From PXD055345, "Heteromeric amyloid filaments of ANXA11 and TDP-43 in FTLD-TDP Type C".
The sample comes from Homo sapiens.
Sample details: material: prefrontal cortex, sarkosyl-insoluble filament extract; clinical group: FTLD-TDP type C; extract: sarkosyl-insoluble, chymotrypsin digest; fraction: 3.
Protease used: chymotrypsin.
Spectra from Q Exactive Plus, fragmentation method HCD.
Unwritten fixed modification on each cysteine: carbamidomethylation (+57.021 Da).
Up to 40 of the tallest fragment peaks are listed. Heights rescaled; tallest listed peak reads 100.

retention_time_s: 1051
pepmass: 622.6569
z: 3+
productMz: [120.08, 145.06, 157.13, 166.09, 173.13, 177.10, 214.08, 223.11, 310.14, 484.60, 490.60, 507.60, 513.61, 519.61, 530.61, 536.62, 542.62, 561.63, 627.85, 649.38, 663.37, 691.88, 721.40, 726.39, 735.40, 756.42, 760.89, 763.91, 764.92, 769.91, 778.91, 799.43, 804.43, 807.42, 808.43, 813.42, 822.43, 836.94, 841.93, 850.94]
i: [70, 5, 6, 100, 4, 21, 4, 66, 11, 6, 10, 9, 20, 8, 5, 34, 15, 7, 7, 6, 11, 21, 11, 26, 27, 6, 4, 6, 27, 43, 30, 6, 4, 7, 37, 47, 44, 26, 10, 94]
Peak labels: 166.09 -> y1; 850.94 -> b20++; 120.08 -> immonium F; 223.11 -> y2; 813.42 -> b19-H2O++; 822.43 -> b19++; 769.91 -> b18-H2O++; 778.91 -> b18++; 735.40 -> b17++; 726.39 -> b17-H2O++; 691.88 -> b16++; 663.37 -> b15++; 310.14 -> y3; 841.93 -> b20-H2O++; 627.85 -> b14++; 157.13 -> a2; 145.06 -> internal-GS
Possible sequences:
  ALARKGGAGGTRSAAGSSSGF 0.90
Molecular formula: C76H128N28O27 | Theoretical neutral mass: 1864.9504 Da | Precursor error: -0.8 ppm | Explained intensity: 69% | Cleavages seen: 7 of 20 | Organism: Homo sapiens | Residues the ladder does not order: A1-A14